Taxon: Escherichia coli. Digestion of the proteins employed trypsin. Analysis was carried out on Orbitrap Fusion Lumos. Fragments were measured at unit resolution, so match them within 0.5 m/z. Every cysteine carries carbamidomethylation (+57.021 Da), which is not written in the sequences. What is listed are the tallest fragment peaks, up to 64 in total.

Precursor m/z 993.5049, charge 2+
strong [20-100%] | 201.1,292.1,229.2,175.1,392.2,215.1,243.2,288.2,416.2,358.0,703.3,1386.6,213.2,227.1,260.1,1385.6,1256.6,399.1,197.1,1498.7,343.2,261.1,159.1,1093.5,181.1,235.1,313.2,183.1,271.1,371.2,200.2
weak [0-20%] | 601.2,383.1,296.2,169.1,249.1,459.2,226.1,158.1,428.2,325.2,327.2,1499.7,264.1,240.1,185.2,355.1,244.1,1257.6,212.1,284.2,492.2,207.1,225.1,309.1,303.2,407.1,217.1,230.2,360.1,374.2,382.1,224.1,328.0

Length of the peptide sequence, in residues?
Peptide length = 16 residues.

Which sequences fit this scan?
{"DLMKIEYVYQSAEQLR": "99%"}

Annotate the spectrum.
ion	m/z
y1-NH3	158.1
y1	175.1
a2	201.1
b2-NH3	212.1
b2	229.2
y2-NH3	271.1
y2	288.2
b3	360.1
y3-NH3	399.1
y3	416.2
b5	601.2
y6	703.3
y9	1093.5
y10	1256.6
y10 13C	1257.6
y11	1385.6
y11 13C	1386.6
y12	1498.7
y12 13C	1499.7